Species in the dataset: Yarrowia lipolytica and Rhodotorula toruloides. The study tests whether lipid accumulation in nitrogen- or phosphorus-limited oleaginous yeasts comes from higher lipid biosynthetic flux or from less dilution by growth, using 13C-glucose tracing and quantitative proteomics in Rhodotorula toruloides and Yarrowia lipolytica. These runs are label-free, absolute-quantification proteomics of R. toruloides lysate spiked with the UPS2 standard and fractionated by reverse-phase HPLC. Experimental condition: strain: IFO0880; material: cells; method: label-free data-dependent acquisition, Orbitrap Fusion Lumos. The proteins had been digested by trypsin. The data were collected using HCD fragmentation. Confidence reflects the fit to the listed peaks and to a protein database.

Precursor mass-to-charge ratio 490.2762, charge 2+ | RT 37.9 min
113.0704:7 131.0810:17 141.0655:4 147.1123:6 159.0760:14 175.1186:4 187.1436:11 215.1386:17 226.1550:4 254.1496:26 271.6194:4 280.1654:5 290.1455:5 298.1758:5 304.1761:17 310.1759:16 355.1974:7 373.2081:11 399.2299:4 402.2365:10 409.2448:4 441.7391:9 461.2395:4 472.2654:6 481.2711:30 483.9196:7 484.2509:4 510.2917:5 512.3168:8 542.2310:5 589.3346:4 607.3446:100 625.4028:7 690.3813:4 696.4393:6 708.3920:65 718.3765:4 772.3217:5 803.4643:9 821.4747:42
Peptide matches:
#1 GTLTPTVYK, probability 99%
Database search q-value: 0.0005
Measured neutral mass: 978.538 Da
Residues whose order the peaks leave open: G1-T2
Ion assignments: 131.0810: a_2, 141.0655: b_2-H2O, 147.1123: y_1, 159.0760: b_2, 187.1436: internal TL-CO, 215.1386: internal TL, 254.1496: b_3-H2O, 280.1654: internal PTV-H2O, 298.1758: internal PTV, 304.1761: y_5++, 310.1759: y_2, 355.1974: b_4-H2O, 373.2081: b_4, 402.2365: y_7-H2O++, 409.2448: y_3, 461.2395: internal PTVY, 481.2711: precursor-H2O++, 510.2917: y_4, 589.3346: y_5-H2O, 607.3446: y_5, 690.3813: y_6-H2O, 708.3920: y_6, 803.4643: y_7-H2O, 821.4747: y_7